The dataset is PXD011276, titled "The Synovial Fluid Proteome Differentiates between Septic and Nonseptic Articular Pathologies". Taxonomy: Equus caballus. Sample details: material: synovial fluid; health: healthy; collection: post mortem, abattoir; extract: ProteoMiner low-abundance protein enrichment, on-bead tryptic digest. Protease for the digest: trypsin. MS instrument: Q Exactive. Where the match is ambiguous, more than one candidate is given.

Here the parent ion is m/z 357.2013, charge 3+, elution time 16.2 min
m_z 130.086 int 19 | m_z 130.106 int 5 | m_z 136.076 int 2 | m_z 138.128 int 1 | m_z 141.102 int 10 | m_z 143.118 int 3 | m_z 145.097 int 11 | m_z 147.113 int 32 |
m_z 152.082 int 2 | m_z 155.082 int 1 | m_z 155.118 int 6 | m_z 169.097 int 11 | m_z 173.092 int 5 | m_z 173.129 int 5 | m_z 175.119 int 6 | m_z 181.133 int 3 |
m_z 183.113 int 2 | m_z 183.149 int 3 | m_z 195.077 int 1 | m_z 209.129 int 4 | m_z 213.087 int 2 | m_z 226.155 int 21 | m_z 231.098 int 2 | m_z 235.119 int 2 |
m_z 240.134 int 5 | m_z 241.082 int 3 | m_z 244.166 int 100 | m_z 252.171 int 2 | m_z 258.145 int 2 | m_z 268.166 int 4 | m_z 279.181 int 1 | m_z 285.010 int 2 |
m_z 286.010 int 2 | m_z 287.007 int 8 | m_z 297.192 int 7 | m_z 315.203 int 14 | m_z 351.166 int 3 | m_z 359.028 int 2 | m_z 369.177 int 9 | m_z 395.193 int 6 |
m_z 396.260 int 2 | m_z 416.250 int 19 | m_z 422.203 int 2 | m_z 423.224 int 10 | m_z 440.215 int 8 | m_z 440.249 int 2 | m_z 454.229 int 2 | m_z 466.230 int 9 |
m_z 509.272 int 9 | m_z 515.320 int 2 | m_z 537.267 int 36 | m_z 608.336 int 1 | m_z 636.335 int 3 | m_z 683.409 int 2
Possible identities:
#1 EEKPAVTAPK | 99%
Modified residues: none | Explained intensity: 76% | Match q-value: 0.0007 | Protein match: Alpha-crystallin B chain (CRYAB, F6SYI2) | Order not shown by the fragments: E1-K3, P4-A5
Interpreted peaks:
m/z 244.166: y2+
m/z 537.267: b5-H2O+
m/z 147.113: y1+
m/z 226.155: y2-H2O+
m/z 416.250: y4+
m/z 130.086: y1-NH3+
m/z 315.203: y3+
m/z 145.097: TA-CO internal
m/z 169.097: PA internal
m/z 141.102: PA-CO internal
m/z 466.230: b4-H2O+
m/z 369.177: b3-H2O+
m/z 297.192: y3-H2O+
m/z 173.092: TA internal
m/z 240.134: EK-H2O internal
m/z 268.166: PAV internal
m/z 241.082: b2-H2O+
m/z 636.335: b6-H2O+
m/z 231.098: a2+
m/z 515.320: y5+
m/z 683.409: y7+
m/z 396.260: KPAV internal
m/z 258.145: EK internal
m/z 440.249: PAVTA internal
m/z 155.082: TA-H2O internal